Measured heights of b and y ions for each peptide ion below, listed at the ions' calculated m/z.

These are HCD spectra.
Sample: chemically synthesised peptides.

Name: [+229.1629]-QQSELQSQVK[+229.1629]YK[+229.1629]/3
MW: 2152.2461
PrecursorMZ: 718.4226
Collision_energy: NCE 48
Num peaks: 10
358.229 999 b1
376.276 490 y1
486.287 460 b2
539.339 390 y2
573.319 320 b3
702.362 669 b4
815.446 180 b5
896.597 60 y3
943.505 80 b6
1158.595 30 b8

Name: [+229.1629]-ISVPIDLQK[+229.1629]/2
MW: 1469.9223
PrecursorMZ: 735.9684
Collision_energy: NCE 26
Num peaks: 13
343.254 270 b1
376.276 110 y1
430.286 150 b2
504.334 40 y2
529.355 819 b3
617.418 679 y3
732.445 40 y4
739.492 40 b5
854.518 470 b6
942.582 999 y6
967.603 30 b7
1041.651 90 y7
1128.683 350 y8

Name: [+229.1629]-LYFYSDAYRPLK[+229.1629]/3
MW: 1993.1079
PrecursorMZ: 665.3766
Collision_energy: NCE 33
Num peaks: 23
293.710 90 y3++
343.254 300 b1
371.760 20 y4++
376.276 300 y1
453.292 20 y5++
488.811 999 y6++
506.318 160 b2
546.324 10 y7++
586.413 529 y3
589.840 20 y8++
653.386 150 b3
671.372 50 y9++
704.859 70 b9++
744.906 60 y10++
816.449 50 b4
826.438 100 y11++
903.481 20 b5
976.614 10 y6
1018.508 200 b6
1089.545 50 b7
1178.673 20 y8
1252.609 20 b8
1341.736 10 y9

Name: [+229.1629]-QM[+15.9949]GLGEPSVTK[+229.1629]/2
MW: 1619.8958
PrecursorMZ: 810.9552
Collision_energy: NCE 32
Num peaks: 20
358.229 420 b1
376.276 300 y1
380.742 10 y5++
477.323 320 y2
505.264 90 b2
562.286 70 b3
576.392 90 y3
663.424 40 y4
675.370 120 b4
732.391 70 b5
760.477 999 y5
861.434 350 b6
889.519 70 y6
946.541 310 y7
1045.519 40 b8
1059.625 60 y8
1116.646 170 y9
1144.587 50 b9
1245.635 40 b10
1263.682 70 y10

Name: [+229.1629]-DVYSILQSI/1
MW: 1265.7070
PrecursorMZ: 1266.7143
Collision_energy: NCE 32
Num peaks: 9
345.197 290 b1
347.193 20 y3
444.266 400 b2
607.329 500 b3
694.361 999 b4
807.445 719 b5
920.529 569 b6
1048.588 300 b7
1135.620 80 b8

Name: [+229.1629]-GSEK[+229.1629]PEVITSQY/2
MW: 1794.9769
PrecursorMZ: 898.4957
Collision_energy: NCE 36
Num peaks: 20
182.081 20 y1
287.192 30 b1
310.140 20 y2
374.224 30 b2
397.172 10 y3
503.266 130 b3
543.813 999 b6++
593.348 689 b7++
649.890 420 b8++
700.414 210 b9++
743.930 100 b10++
807.959 50 b11++
860.524 180 b4
936.467 10 y8
957.577 10 b5
1086.620 190 b6
1185.688 120 b7
1293.725 20 y9
1298.772 70 b8
1399.820 30 b9

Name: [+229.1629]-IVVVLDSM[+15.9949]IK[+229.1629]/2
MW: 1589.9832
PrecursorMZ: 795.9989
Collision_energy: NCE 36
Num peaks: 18
343.254 999 b1
376.276 559 y1
442.323 939 b2
489.360 220 y2
541.391 919 b3
636.395 30 y3
640.460 659 b4
723.427 260 y4
753.544 280 b5
838.454 140 y5
868.570 549 b6
951.538 160 y6
955.603 140 b7
1050.607 130 y7
1102.638 40 b8
1149.675 120 y8
1215.722 40 b9
1248.744 170 y9

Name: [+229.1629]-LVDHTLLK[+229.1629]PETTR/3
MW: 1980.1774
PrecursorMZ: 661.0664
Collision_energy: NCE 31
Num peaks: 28
175.119 230 y1
276.167 20 y2
343.254 170 b1
347.708 90 b4++
377.214 130 y3
398.232 140 b5++
442.323 80 b2
454.774 50 b6++
480.787 70 y6++
511.316 10 b7++
537.329 90 y7++
557.350 749 b3
593.871 90 y8++
603.310 320 y5
644.395 140 y9++
689.945 450 b8++
694.409 70 b4
712.925 999 y10++
770.438 90 y11++
795.456 30 b5
802.992 100 b10++
819.972 120 y12++
853.516 20 b11++
904.040 100 b12++
908.540 30 b6
960.568 50 y6
1073.652 50 y7
1186.736 30 y8

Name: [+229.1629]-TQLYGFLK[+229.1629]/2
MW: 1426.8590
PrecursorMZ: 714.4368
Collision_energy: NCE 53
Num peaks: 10
331.218 999 b1
376.276 360 y1
459.276 969 b2
489.360 100 y2
572.361 240 b3
636.428 20 y3
693.450 40 y4
735.424 80 b4
792.445 60 b5
856.513 10 y5

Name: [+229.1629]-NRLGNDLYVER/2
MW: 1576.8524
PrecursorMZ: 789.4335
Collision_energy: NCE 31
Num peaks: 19
175.119 709 y1
304.162 40 y2
403.230 30 y3
450.248 100 b6++
500.314 120 b2
506.790 40 b7++
566.293 60 y4
588.322 140 b8++
617.831 50 y10++
637.856 110 b9++
670.420 20 b4
679.377 999 y5
702.378 200 b10++
899.490 909 b6
965.469 70 y8
1078.553 190 y9
1175.637 50 b8
1274.705 50 b9
1403.748 410 b10

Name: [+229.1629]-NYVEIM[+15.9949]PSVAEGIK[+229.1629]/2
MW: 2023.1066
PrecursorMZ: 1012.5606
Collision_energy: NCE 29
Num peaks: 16
344.213 180 b1
376.276 420 y1
507.276 270 b2
546.381 370 y3
606.345 420 b3
675.424 120 y4
735.387 579 b4
746.461 210 y5
848.472 599 b5
995.507 589 b6
1029.614 999 y8
1176.650 260 y9
1289.734 110 y10
1349.697 70 b10
1418.776 140 y11
1478.740 60 b11

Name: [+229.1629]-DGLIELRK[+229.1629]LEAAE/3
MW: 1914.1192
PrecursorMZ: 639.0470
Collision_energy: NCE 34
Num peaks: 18
148.060 80 y1
219.098 70 y2
290.135 10 y3
345.197 160 b1
402.219 30 b2
513.811 50 b7++
515.303 150 b3
523.314 10 y7++
579.856 999 y8++
628.387 220 b4
644.377 20 y9++
700.919 40 y10++
757.429 390 b5
785.972 230 y12++
813.503 10 b10++
870.513 60 b6
884.540 20 b12++
889.519 40 y6